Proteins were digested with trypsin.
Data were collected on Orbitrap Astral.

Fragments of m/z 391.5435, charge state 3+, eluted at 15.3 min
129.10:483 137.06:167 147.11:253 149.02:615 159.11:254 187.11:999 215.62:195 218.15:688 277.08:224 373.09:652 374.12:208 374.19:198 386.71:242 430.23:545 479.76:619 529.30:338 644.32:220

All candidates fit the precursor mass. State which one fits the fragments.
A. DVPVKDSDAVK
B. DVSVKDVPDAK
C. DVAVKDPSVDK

Answer: B

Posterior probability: 99%
Peak identities: 129.10 (y1-H2O); 147.11 (y1); 187.11 (a2); 215.62 (y4 2+); 218.15 (y2); 386.71 (y7 2+); 430.23 (y4); 479.76 (y9 2+); 529.30 (b5); 644.32 (b6)